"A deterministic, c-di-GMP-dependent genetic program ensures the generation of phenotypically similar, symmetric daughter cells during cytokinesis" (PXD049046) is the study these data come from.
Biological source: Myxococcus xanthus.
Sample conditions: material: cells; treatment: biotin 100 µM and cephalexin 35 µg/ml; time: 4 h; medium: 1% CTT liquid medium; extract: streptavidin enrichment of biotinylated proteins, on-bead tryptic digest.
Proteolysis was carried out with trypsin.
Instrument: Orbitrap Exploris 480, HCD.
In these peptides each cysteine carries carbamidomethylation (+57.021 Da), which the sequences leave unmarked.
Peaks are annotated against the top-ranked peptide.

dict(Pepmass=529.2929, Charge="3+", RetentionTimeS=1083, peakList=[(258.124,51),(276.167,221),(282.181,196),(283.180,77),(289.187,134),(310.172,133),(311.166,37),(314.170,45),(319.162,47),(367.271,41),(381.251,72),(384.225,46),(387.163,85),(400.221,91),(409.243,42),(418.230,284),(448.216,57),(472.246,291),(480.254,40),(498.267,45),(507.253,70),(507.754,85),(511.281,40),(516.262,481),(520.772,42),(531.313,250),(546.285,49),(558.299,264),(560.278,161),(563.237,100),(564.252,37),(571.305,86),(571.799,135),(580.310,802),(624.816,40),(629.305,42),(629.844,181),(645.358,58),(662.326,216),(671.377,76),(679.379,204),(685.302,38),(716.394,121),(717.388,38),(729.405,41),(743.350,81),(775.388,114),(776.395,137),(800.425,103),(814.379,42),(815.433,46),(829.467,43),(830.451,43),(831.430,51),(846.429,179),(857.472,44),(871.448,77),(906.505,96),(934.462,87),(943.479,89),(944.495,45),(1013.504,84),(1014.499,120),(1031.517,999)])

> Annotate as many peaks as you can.
289.187 is y3, 310.172 is b3-18, 314.170 is int IEA, 384.225 is int KPGT, 400.221 is y4-18, 409.243 is b4-18, 418.230 is y4, 507.253 is y10-18^2, 507.754 is y10-17^2, 516.262 is y10^2, 531.313 is y5, 571.305 is y11-18^2, 571.799 is y11-17^2, 580.310 is y11^2, 629.844 is y12^2, 679.379 is y13^2, 776.395 is y7, 906.505 is b9-18, 934.462 is y9, 1013.504 is y10-18, 1014.499 is y10-17, 1031.517 is y10

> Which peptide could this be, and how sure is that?
EVVVKPGTNMIEAAK
Estimated confidence: 0.99
Other possibilities: none

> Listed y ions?
y3, y4, y5, y7, y9, y10, y11, y12 and y13.

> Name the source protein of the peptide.
Ferredoxin (BHS09_13150, A0AAE6FZI3), residues 84 to 98 (other genes whose proteins hold it: 1).

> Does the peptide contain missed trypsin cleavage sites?
None.

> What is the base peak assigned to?
The m/z 1031.517 peak is y10, meaning the last 10 residues (PGTNMIEAAK), charge 1+.